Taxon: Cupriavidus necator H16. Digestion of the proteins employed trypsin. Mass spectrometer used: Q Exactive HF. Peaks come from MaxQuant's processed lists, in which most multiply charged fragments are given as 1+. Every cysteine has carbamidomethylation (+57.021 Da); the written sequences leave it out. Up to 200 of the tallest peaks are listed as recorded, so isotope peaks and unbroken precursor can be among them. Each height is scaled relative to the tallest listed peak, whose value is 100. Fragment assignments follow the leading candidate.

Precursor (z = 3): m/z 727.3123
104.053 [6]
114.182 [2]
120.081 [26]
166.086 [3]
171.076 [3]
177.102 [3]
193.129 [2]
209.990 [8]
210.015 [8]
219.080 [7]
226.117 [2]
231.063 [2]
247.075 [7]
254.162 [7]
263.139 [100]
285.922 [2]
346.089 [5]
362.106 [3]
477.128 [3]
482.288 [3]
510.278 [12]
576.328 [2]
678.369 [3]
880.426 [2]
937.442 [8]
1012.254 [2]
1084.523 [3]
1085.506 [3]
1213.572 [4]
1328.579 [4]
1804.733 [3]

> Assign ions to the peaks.
- y(1) +F, 166.086
- y(2) +P, 263.139
- b(2) +RP, 254.162
- b(4) +QQ, 510.278
- b(6) +PA, 678.369
- b(8) +SN(+0.98), 880.426
- b(9) +G, 937.442
- b(10) +F, 1084.523
- b(11) +E, 1213.572
- b(12) +D, 1328.579
- b(16), 1804.733
- int. DM-CO, 219.080
- int. PQ, 226.117
- int. DD, 231.063
- int. DM, 247.075
- int. DDD, 346.089
- int. DMDD, 477.128
- imm(M), 104.053
- imm(F), 120.081

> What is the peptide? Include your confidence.
RPQQPASN(+0.98)GFEDMDDDIPF - 95%

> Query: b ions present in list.
b2, b4, b6, b8, b9, b10, b11, b12 and b16.

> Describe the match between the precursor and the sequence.
Calculated m/z: 727.3127; error: -0.6 ppm.

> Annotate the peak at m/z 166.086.
Ion: y(1). m/z: 166.086. Corresponds to the last residue (F), charge 1+.

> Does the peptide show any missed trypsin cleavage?
None were missed.